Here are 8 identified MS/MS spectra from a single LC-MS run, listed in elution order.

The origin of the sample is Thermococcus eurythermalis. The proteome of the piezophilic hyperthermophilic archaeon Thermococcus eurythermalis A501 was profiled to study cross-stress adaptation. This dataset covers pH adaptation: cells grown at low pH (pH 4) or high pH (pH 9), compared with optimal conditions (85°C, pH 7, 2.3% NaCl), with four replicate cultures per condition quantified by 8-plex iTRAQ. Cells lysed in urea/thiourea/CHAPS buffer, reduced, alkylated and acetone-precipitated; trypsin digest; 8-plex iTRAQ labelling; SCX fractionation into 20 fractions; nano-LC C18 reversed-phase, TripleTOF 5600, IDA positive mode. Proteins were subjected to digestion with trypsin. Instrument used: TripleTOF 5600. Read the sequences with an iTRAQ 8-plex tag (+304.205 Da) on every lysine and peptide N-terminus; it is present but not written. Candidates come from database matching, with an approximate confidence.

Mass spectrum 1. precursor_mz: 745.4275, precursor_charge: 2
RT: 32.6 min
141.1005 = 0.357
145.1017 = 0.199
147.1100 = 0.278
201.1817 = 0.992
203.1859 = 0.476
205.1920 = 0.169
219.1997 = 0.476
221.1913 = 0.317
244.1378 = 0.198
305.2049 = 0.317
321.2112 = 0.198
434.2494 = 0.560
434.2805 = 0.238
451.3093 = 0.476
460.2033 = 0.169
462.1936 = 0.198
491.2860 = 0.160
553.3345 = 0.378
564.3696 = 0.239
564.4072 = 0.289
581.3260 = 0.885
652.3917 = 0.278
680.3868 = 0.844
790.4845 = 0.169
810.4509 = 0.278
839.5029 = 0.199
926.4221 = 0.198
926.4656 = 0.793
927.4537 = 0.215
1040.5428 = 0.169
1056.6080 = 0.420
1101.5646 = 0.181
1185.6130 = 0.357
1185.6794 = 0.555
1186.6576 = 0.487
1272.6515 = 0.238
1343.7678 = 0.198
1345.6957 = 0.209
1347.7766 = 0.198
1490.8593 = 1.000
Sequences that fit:
1) EFVMDLK | near certain, 99%
Precursor mass error: -4.5 ppm
Matched intensity: 39%
Backbone bonds with an ion: 5 of 6
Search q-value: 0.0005
Measured neutral mass: 1488.840 Da
Peak identities:
141.1005 = 0.357 n/a
145.1017 = 0.199 n/a
147.1100 = 0.278 n/a
201.1817 = 0.992 n/a
203.1859 = 0.476 n/a
205.1920 = 0.169 n/a
219.1997 = 0.476 n/a
221.1913 = 0.317 n/a
244.1378 = 0.198 n/a
305.2049 = 0.317 n/a
321.2112 = 0.198 n/a
434.2494 = 0.560 b1+
434.2805 = 0.238 y1-NH3+
451.3093 = 0.476 y1+
460.2033 = 0.169 n/a
462.1936 = 0.198 n/a
491.2860 = 0.160 n/a
553.3345 = 0.378 a2+
564.3696 = 0.239 n/a
564.4072 = 0.289 y2+
581.3260 = 0.885 b2+
652.3917 = 0.278 a3+
680.3868 = 0.844 b3+
790.4845 = 0.169 n/a
810.4509 = 0.278 y4+
839.5029 = 0.199 n/a
926.4221 = 0.198 n/a
926.4656 = 0.793 b5+
927.4537 = 0.215 b5+ iso1
1040.5428 = 0.169 n/a
1056.6080 = 0.420 y6+
1101.5646 = 0.181 n/a
1185.6130 = 0.357 n/a
1185.6794 = 0.555 n/a
1186.6576 = 0.487 n/a
1272.6515 = 0.238 n/a
1343.7678 = 0.198 n/a
1345.6957 = 0.209 n/a
1347.7766 = 0.198 n/a
1490.8593 = 1.000 n/a

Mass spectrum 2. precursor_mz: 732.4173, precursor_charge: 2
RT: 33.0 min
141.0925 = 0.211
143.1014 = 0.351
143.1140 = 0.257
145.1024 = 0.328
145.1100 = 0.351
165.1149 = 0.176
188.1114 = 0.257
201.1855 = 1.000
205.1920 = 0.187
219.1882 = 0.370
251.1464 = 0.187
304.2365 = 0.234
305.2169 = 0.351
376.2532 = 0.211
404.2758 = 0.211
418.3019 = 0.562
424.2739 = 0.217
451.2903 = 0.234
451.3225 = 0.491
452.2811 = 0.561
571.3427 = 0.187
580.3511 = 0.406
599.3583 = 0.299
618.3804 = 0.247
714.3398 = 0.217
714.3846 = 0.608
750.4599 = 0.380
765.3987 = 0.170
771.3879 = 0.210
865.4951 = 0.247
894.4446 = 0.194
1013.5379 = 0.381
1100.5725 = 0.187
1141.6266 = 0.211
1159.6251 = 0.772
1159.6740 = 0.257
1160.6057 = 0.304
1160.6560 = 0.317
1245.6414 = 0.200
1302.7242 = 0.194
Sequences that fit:
1) FFDGIEK | near certain, 99%
Precursor mass error: -5.5 ppm
Matched intensity: 34%
Backbone bonds with an ion: 6 of 6
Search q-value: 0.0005
Measured neutral mass: 1462.820 Da
Peak identities:
141.0925 = 0.211 n/a
143.1014 = 0.351 n/a
143.1140 = 0.257 n/a
145.1024 = 0.328 n/a
145.1100 = 0.351 n/a
165.1149 = 0.176 n/a
188.1114 = 0.257 n/a
201.1855 = 1.000 n/a
205.1920 = 0.187 n/a
219.1882 = 0.370 n/a
251.1464 = 0.187 n/a
304.2365 = 0.234 n/a
305.2169 = 0.351 whole tag
376.2532 = 0.211 n/a
404.2758 = 0.211 n/a
418.3019 = 0.562 n/a
424.2739 = 0.217 a1+
451.2903 = 0.234 n/a
451.3225 = 0.491 y1+
452.2811 = 0.561 b1+
571.3427 = 0.187 a2+
580.3511 = 0.406 y2+
599.3583 = 0.299 b2+
618.3804 = 0.247 n/a
714.3398 = 0.217 n/a
714.3846 = 0.608 b3+
750.4599 = 0.380 y4+
765.3987 = 0.170 n/a
771.3879 = 0.210 b4+
865.4951 = 0.247 y5+
894.4446 = 0.194 n/a
1013.5379 = 0.381 b6+
1100.5725 = 0.187 n/a
1141.6266 = 0.211 n/a
1159.6251 = 0.772 n/a
1159.6740 = 0.257 n/a
1160.6057 = 0.304 n/a
1160.6560 = 0.317 n/a
1245.6414 = 0.200 n/a
1302.7242 = 0.194 n/a

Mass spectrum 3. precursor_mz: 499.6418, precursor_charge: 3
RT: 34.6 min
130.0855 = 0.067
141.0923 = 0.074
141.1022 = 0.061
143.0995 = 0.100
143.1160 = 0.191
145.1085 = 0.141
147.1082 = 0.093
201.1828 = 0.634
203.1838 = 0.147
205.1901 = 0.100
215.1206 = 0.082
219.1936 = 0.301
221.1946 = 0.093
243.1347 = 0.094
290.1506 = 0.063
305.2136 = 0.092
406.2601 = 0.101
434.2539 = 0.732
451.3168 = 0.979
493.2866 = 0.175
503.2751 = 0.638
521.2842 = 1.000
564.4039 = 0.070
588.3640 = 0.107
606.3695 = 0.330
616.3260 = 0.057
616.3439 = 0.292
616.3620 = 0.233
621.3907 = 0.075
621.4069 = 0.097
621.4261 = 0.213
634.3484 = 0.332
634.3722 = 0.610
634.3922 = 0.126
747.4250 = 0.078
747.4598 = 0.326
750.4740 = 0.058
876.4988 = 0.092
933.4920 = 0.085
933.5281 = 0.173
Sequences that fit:
1) ESLLEGIK | near certain, 99%
Precursor mass error: -2.4 ppm
Matched intensity: 64%
Backbone bonds with an ion: 7 of 7
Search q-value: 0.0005
Measured neutral mass: 1495.904 Da
Peak identities:
130.0855 = 0.067 n/a
141.0923 = 0.074 n/a
141.1022 = 0.061 n/a
143.0995 = 0.100 n/a
143.1160 = 0.191 n/a
145.1085 = 0.141 n/a
147.1082 = 0.093 n/a
201.1828 = 0.634 n/a
203.1838 = 0.147 n/a
205.1901 = 0.100 n/a
215.1206 = 0.082 n/a
219.1936 = 0.301 n/a
221.1946 = 0.093 n/a
243.1347 = 0.094 internal LE
290.1506 = 0.063 n/a
305.2136 = 0.092 whole tag
406.2601 = 0.101 a1+
434.2539 = 0.732 b1+
451.3168 = 0.979 y1+
493.2866 = 0.175 a2+
503.2751 = 0.638 b2-H2O+
521.2842 = 1.000 b2+
564.4039 = 0.070 y2+
588.3640 = 0.107 n/a
606.3695 = 0.330 a3+
616.3260 = 0.057 n/a
616.3439 = 0.292 n/a
616.3620 = 0.233 b3-H2O+
621.3907 = 0.075 n/a
621.4069 = 0.097 n/a
621.4261 = 0.213 y3+
634.3484 = 0.332 n/a
634.3722 = 0.610 b3+
634.3922 = 0.126 n/a
747.4250 = 0.078 n/a
747.4598 = 0.326 b4+
750.4740 = 0.058 y4+
876.4988 = 0.092 b5+
933.4920 = 0.085 n/a
933.5281 = 0.173 b6+

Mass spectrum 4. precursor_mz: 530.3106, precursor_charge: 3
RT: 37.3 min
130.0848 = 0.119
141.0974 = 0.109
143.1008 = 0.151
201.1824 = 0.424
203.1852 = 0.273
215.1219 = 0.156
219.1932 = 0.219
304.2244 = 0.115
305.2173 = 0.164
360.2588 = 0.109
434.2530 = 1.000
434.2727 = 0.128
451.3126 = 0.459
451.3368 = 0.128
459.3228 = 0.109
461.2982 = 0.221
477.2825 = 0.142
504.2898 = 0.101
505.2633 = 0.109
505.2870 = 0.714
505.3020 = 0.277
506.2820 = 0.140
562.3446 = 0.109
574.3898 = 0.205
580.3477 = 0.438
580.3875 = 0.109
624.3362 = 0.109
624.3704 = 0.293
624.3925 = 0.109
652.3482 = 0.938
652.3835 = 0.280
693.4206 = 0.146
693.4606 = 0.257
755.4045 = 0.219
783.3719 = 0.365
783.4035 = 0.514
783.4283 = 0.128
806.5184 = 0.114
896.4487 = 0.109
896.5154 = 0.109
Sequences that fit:
1) EAFMIIEK | near certain, 99%
Precursor mass error: -3.5 ppm
Matched intensity: 56%
Backbone bonds with an ion: 7 of 7
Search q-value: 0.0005
Measured neutral mass: 1587.910 Da
Peak identities:
130.0848 = 0.119 n/a
141.0974 = 0.109 n/a
143.1008 = 0.151 n/a
201.1824 = 0.424 n/a
203.1852 = 0.273 n/a
215.1219 = 0.156 n/a
219.1932 = 0.219 n/a
304.2244 = 0.115 n/a
305.2173 = 0.164 n/a
360.2588 = 0.109 n/a
434.2530 = 1.000 b1+
434.2727 = 0.128 y1-NH3+
451.3126 = 0.459 y1+
451.3368 = 0.128 n/a
459.3228 = 0.109 n/a
461.2982 = 0.221 n/a
477.2825 = 0.142 a2+
504.2898 = 0.101 n/a
505.2633 = 0.109 n/a
505.2870 = 0.714 b2+
505.3020 = 0.277 n/a
506.2820 = 0.140 b2+ iso1
562.3446 = 0.109 y2-H2O+
574.3898 = 0.205 n/a
580.3477 = 0.438 y2+
580.3875 = 0.109 n/a
624.3362 = 0.109 n/a
624.3704 = 0.293 a3+
624.3925 = 0.109 n/a
652.3482 = 0.938 b3+
652.3835 = 0.280 n/a
693.4206 = 0.146 n/a
693.4606 = 0.257 y3+
755.4045 = 0.219 a4+
783.3719 = 0.365 n/a
783.4035 = 0.514 b4+
783.4283 = 0.128 n/a
806.5184 = 0.114 y4+
896.4487 = 0.109 n/a
896.5154 = 0.109 b5+

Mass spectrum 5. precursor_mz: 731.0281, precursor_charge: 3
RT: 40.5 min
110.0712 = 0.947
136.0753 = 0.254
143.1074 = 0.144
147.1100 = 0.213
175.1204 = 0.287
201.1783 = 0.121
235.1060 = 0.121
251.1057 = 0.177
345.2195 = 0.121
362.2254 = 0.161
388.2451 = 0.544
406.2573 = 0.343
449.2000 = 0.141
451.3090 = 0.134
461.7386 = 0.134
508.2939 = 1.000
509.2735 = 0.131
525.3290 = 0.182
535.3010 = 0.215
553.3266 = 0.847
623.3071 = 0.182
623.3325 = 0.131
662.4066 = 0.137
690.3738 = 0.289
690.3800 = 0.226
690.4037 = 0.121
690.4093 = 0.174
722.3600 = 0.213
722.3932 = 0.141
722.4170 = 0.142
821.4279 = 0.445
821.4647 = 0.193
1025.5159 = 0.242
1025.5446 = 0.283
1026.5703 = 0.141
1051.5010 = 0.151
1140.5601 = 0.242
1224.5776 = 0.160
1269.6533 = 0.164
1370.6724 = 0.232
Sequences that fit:
1) TFHMTEDGFVVDYAVR | near certain, 99%
Precursor mass error: -4.5 ppm
Matched intensity: 68%
Backbone bonds with an ion: 13 of 15
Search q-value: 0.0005
Measured neutral mass: 2190.062 Da
Peak identities:
110.0712 = 0.947 imm(H)
136.0753 = 0.254 imm(Y)
143.1074 = 0.144 n/a
147.1100 = 0.213 n/a
175.1204 = 0.287 y1+
201.1783 = 0.121 n/a
235.1060 = 0.121 internal YA
251.1057 = 0.177 n/a
345.2195 = 0.121 y3+
362.2254 = 0.161 n/a
388.2451 = 0.544 n/a
406.2573 = 0.343 b1+
449.2000 = 0.141 internal VDYA
451.3090 = 0.134 n/a
461.7386 = 0.134 b5++
508.2939 = 1.000 y4+
509.2735 = 0.131 n/a
525.3290 = 0.182 a2+
535.3010 = 0.215 b2-H2O+
553.3266 = 0.847 b2+
623.3071 = 0.182 y5+
623.3325 = 0.131 n/a
662.4066 = 0.137 a3+
690.3738 = 0.289 n/a
690.3800 = 0.226 b3+
690.4037 = 0.121 n/a
690.4093 = 0.174 n/a
722.3600 = 0.213 n/a
722.3932 = 0.141 y6+
722.4170 = 0.142 n/a
821.4279 = 0.445 b4+
821.4647 = 0.193 y7+
1025.5159 = 0.242 n/a
1025.5446 = 0.283 y9+
1026.5703 = 0.141 n/a
1051.5010 = 0.151 b6+
1140.5601 = 0.242 y10+
1224.5776 = 0.160 n/a
1269.6533 = 0.164 y11+
1370.6724 = 0.232 b9+

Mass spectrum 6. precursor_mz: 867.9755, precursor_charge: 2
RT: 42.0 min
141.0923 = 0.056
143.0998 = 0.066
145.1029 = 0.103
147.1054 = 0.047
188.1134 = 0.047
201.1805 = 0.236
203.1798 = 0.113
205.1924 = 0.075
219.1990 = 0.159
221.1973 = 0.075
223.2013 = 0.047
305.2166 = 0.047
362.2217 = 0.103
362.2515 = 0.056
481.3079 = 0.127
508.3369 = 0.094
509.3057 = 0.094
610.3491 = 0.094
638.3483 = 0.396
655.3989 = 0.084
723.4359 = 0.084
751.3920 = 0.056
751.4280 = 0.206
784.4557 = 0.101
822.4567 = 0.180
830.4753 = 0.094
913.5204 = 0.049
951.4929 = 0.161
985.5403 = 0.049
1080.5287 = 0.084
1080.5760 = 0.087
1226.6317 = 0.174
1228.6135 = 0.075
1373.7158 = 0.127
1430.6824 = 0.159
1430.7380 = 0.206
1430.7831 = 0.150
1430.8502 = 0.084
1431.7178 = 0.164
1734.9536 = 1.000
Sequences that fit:
1) GFELAEEFKG | near certain, 99%
Precursor mass error: -4.9 ppm
Matched intensity: 62%
Backbone bonds with an ion: 9 of 9
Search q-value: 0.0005
Measured neutral mass: 1733.936 Da
Peak identities:
141.0923 = 0.056 n/a
143.0998 = 0.066 n/a
145.1029 = 0.103 n/a
147.1054 = 0.047 n/a
188.1134 = 0.047 n/a
201.1805 = 0.236 n/a
203.1798 = 0.113 n/a
205.1924 = 0.075 n/a
219.1990 = 0.159 n/a
221.1973 = 0.075 n/a
223.2013 = 0.047 n/a
305.2166 = 0.047 n/a
362.2217 = 0.103 b1+
362.2515 = 0.056 n/a
481.3079 = 0.127 a2+
508.3369 = 0.094 y2+
509.3057 = 0.094 b2+
610.3491 = 0.094 a3+
638.3483 = 0.396 b3+
655.3989 = 0.084 y3+
723.4359 = 0.084 a4+
751.3920 = 0.056 n/a
751.4280 = 0.206 b4+
784.4557 = 0.101 y4+
822.4567 = 0.180 b5+
830.4753 = 0.094 b9++
913.5204 = 0.049 y5+
951.4929 = 0.161 b6+
985.5403 = 0.049 n/a
1080.5287 = 0.084 b7+
1080.5760 = 0.087 y7-NH3+
1226.6317 = 0.174 y8+
1228.6135 = 0.075 n/a
1373.7158 = 0.127 y9+
1430.6824 = 0.159 n/a
1430.7380 = 0.206 n/a
1430.7831 = 0.150 n/a
1430.8502 = 0.084 n/a
1431.7178 = 0.164 n/a
1734.9536 = 1.000 precursor+

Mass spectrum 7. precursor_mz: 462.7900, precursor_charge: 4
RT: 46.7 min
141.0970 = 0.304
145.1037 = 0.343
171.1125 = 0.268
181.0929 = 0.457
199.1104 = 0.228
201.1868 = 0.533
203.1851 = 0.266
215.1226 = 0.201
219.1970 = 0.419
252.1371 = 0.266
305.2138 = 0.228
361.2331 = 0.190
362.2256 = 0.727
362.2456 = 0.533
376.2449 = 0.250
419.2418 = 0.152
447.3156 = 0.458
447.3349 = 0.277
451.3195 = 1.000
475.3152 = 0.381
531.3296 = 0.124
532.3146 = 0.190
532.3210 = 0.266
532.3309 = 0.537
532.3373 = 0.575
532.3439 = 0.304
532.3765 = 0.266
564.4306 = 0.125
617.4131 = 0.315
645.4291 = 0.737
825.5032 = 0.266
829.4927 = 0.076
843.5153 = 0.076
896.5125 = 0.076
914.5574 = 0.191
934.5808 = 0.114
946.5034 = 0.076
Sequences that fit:
1) GIGLPTALEGALK | near certain, 99%
Precursor mass error: -1.8 ppm
Matched intensity: 40%
Backbone bonds with an ion: 7 of 12
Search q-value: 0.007
Measured neutral mass: 1847.131 Da
Peak identities:
141.0970 = 0.304 n/a
145.1037 = 0.343 n/a
171.1125 = 0.268 n/a
181.0929 = 0.457 n/a
199.1104 = 0.228 n/a
201.1868 = 0.533 n/a
203.1851 = 0.266 n/a
215.1226 = 0.201 n/a
219.1970 = 0.419 n/a
252.1371 = 0.266 n/a
305.2138 = 0.228 whole tag
361.2331 = 0.190 n/a
362.2256 = 0.727 b1+
362.2456 = 0.533 n/a
376.2449 = 0.250 n/a
419.2418 = 0.152 n/a
447.3156 = 0.458 a2+
447.3349 = 0.277 n/a
451.3195 = 1.000 y1+
475.3152 = 0.381 b2+
531.3296 = 0.124 n/a
532.3146 = 0.190 n/a
532.3210 = 0.266 n/a
532.3309 = 0.537 n/a
532.3373 = 0.575 b3+
532.3439 = 0.304 n/a
532.3765 = 0.266 n/a
564.4306 = 0.125 n/a
617.4131 = 0.315 n/a
645.4291 = 0.737 b4+
825.5032 = 0.266 b6-H2O+
829.4927 = 0.076 n/a
843.5153 = 0.076 b6+
896.5125 = 0.076 n/a
914.5574 = 0.191 b7+
934.5808 = 0.114 y6+
946.5034 = 0.076 n/a

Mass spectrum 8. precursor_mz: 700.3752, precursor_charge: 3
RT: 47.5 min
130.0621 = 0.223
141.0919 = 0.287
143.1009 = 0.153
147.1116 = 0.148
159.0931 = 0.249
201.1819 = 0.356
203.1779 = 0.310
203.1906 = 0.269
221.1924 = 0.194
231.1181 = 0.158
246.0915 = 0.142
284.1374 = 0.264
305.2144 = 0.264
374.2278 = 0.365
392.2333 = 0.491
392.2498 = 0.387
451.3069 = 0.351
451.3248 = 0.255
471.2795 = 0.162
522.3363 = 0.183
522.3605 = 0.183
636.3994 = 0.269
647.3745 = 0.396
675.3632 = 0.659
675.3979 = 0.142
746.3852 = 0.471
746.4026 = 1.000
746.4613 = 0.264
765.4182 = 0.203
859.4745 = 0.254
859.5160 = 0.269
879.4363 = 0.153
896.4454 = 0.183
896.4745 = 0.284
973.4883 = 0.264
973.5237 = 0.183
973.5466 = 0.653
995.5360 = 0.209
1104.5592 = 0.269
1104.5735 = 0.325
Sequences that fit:
1) SPWAINMVMENAK | near certain, 99%
Precursor mass error: -6.0 ppm
Matched intensity: 58%
Backbone bonds with an ion: 11 of 12
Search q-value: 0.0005
Measured neutral mass: 2098.104 Da
Peak identities:
130.0621 = 0.223 n/a
141.0919 = 0.287 n/a
143.1009 = 0.153 n/a
147.1116 = 0.148 n/a
159.0931 = 0.249 imm(W)
201.1819 = 0.356 n/a
203.1779 = 0.310 n/a
203.1906 = 0.269 n/a
221.1924 = 0.194 n/a
231.1181 = 0.158 internal MV
246.0915 = 0.142 internal NM
284.1374 = 0.264 internal PW
305.2144 = 0.264 whole tag
374.2278 = 0.365 y4-H2O++
392.2333 = 0.491 n/a
392.2498 = 0.387 b1+
451.3069 = 0.351 n/a
451.3248 = 0.255 y1+
471.2795 = 0.162 b2-H2O+
522.3363 = 0.183 n/a
522.3605 = 0.183 y2+
636.3994 = 0.269 y3+
647.3745 = 0.396 a3+
675.3632 = 0.659 b3+
675.3979 = 0.142 n/a
746.3852 = 0.471 n/a
746.4026 = 1.000 b4+
746.4613 = 0.264 n/a
765.4182 = 0.203 y4+
859.4745 = 0.254 n/a
859.5160 = 0.269 b5+
879.4363 = 0.153 y5-NH3+
896.4454 = 0.183 n/a
896.4745 = 0.284 y5+
973.4883 = 0.264 n/a
973.5237 = 0.183 n/a
973.5466 = 0.653 b6+
995.5360 = 0.209 y6+
1104.5592 = 0.269 n/a
1104.5735 = 0.325 b7+